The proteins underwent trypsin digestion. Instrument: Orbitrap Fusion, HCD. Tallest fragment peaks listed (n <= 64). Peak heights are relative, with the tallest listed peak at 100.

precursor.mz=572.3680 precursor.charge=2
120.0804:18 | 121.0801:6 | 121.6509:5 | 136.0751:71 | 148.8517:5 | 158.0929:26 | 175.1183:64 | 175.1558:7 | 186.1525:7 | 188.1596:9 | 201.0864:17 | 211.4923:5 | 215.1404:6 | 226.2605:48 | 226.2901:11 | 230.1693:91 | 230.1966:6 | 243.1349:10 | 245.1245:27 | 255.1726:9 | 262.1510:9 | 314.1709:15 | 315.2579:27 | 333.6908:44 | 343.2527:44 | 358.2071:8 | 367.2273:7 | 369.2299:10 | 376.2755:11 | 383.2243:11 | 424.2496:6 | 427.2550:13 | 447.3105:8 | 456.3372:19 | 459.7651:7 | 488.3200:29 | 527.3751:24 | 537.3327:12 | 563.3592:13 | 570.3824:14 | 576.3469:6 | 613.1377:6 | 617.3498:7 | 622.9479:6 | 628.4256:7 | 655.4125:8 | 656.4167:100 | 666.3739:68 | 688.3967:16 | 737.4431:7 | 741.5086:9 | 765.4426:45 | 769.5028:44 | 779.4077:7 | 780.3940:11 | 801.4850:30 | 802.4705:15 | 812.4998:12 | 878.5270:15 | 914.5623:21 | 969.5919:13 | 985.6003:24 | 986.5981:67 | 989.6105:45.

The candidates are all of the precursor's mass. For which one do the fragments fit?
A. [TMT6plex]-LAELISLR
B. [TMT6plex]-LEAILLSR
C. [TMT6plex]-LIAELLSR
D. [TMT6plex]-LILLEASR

Option C: [TMT6plex]-LIAELLSR. Tally of matched b and y ions: 6 for A, 7 for B, 10 for C and 6 for D.

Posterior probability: 98%
Fragment ions: y1-NH3 158.0929 | y1 175.1183 | intact tag 230.1693 | y2-NH3 245.1245 | y2 262.1510 | internal IAE 314.1709 | a1 315.2579 | b1 343.2527 | y3-NH3 358.2071 | internal IAEL 427.2550 | b2 456.3372 | y4 488.3200 | b3 527.3751 | precursor-H2O(2+) 563.3592 | a4 628.4256 | b4 656.4167 | y6 688.3967 | a5 741.5086 | b5 769.5028 | y7 801.4850